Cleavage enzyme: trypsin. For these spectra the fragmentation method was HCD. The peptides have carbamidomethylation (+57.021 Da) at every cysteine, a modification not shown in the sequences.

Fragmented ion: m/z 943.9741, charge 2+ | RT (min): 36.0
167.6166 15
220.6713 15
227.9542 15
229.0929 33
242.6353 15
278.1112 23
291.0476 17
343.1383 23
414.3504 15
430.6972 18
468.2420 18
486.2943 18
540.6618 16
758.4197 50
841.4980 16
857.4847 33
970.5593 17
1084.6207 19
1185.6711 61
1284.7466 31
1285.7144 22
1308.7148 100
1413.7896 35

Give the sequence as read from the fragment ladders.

The 2+ precursor ion, m/z 943.9741, has neutral mass 1885.934 Da.

For the y series, read from the C-terminus and start from water plus a proton (19.018):
y? 758.4197: +739.4019 = a gap of unknown composition
y? 857.4847: +99.0650 = V
y? 970.5593: +113.0746 = L/I
y? 1084.6207: +114.0614 = N
y? 1185.6711: +101.0504 = T
y? 1284.7466: +99.0755 = V
y? 1413.7896: +129.0430 = E
Step from the final y ion to the whole peptide (MH+): 473.15 = a gap of unknown composition

b series, N-terminal residue first, counted from a proton (1.007):
b2 229.0929: +228.0856 = a mass that would fit M + P, or N + N
b3 343.1383: +114.0454 = N

Across the two ladders, b 343.1383 to the complement of y 1413.7896: 131.02 = M

Sequence with mass gaps: [228.0856]NMEVTNLV[739.4019]. Each L may be isoleucine.

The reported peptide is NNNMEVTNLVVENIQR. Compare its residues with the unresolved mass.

228.0856: NN, 228.086 by calculation
739.4019: VENIQR, 739.398 by calculation
Total: 1885.932 Da calculated, 1885.934 Da from the precursor.

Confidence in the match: confident, 99%
Assigned peaks: 758.4197 [y(6)] | 857.4847 [y(7)] | 970.5593 [y(8)] | 1084.6207 [y(9)] | 1185.6711 [y(10)] | 1284.7466 [y(11)] | 1413.7896 [y(12)] | 229.0929 [b(2)] | 343.1383 [b(3)]